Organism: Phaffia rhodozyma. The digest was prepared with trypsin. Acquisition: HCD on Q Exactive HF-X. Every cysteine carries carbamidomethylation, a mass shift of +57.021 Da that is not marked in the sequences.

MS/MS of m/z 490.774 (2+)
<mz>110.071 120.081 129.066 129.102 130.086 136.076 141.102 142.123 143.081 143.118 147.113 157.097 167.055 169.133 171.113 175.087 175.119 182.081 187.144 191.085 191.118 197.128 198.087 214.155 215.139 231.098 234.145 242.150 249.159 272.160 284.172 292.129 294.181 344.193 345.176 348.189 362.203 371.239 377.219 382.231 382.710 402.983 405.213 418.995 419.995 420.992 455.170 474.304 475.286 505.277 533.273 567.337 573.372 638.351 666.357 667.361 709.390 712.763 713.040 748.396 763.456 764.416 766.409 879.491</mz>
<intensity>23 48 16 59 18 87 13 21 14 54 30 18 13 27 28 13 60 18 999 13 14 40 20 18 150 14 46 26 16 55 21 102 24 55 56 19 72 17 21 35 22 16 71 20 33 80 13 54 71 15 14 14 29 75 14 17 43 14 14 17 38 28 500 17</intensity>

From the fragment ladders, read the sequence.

The precursor sits at m/z 490.774 with charge 2+, so the neutral mass is 979.533 Da.

y ladder, starting at 19.018 for water plus a proton, read from the C-terminus:
y1 147.113: +128.095 = K
y2 234.145: +87.032 = S
y3 362.203: +128.058 = Q
y4 475.286: +113.083 = L/I
y5 638.351: +163.065 = Y
y6 709.390: +71.039 = A
y7 766.409: +57.019 = G
y8 879.491: +113.082 = L/I
MH+ - last y ion: 101.05 = T

b ladder as read from the N-terminus, with a proton (1.007) as the base:
b2 215.139: +214.132 = a gap (could be L/I + T, in either order)
b3 272.160: +57.021 = G

The peptide assignment is TLGAYLQSK, for which the calculated mass is 979.534 Da. Telling L from I takes more than these masses.

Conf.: very strong
What each peak is: 129.066 [internal GA]; 129.102 [y1-H2O]; 130.086 [y1-NH3]; 136.076 [immonium Y]; 143.118 [internal LG-CO]; 147.113 [y1]; 171.113 [internal LG]; 187.144 [a2]; 197.128 [b2-H2O]; 214.155 [internal LQ-CO]; 215.139 [b2]; 234.145 [y2]; 242.150 [internal LQ]; 272.160 [b3]; 292.129 [internal GAY]; 344.193 [y3-H2O]; 345.176 [y3-NH3]; 348.189 [internal AYL]; 362.203 [y3]; 405.213 [internal YLQ]; 475.286 [y4]; 638.351 [y5]; 709.390 [y6]; 748.396 [y7-H2O]; 766.409 [y7]; 879.491 [y8]